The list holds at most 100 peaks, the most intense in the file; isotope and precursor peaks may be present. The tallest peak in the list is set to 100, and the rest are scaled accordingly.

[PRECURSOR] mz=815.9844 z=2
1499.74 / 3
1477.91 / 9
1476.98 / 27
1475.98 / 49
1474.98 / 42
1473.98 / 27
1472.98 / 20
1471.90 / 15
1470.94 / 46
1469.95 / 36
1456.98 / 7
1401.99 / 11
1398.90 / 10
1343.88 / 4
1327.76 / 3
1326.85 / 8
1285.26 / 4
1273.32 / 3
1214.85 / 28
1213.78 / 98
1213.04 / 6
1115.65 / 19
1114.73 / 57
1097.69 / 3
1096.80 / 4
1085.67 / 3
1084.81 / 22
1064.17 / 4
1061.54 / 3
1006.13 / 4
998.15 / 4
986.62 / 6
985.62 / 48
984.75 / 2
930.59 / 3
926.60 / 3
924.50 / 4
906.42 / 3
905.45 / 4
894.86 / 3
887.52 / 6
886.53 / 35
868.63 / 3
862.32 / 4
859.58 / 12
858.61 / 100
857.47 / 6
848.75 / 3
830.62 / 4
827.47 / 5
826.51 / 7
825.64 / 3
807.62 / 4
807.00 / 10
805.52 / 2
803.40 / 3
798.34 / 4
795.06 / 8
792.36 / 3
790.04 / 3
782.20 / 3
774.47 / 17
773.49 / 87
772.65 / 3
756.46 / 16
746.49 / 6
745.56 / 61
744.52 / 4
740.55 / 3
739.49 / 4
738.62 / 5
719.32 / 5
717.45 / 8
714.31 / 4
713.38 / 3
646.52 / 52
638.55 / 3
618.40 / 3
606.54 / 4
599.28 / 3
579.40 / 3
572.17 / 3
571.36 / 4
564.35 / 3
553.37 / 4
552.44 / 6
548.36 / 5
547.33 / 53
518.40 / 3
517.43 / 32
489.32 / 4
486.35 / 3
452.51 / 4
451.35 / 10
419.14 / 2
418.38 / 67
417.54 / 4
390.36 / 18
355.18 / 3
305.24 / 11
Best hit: (tmtpro)-LVEVIPEGAMLR, probability 0.99
Molecular formula: C67[13C]7H128N16[15N]2O20S
Precursor error: +5.8 ppm
Share of listed intensity explained: 63%
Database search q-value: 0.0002
Protein: Threonylcarbamoyladenosine tRNA methylthiotransferase (CDKAL1, Q5VV42)
Marked peaks: 390.36 -> a1, 418.38 -> b1, 517.43 -> b2, 518.40 -> b2 13C, 547.33 -> y5, 548.36 -> y5 13C, 618.40 -> a3, 646.52 -> b3, 717.45 -> a4, 745.56 -> b4, 746.49 -> b4 13C, 756.46 -> y7-NH3, 773.49 -> y7, 774.47 -> y7 13C, 807.00 -> prec-H2O 2+, 830.62 -> a5, 858.61 -> b5, 859.58 -> b5 13C, 868.63 -> y8-H2O, 886.53 -> y8, 887.52 -> y8 13C, 985.62 -> y9, 986.62 -> y9 13C, 1084.81 -> b7, 1085.67 -> b7 13C, 1114.73 -> y10, 1115.65 -> y10 13C, 1213.78 -> y11, 1214.85 -> y11 13C, 1343.88 -> b10, 1456.98 -> b11

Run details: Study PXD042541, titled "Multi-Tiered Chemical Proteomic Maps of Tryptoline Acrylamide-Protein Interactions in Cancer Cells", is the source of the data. Origin (species): Homo sapiens. The peptides come from proteins digested with trypsin. Fragmentation method: CID. Expect fragment mass errors of up to 0.5 m/z.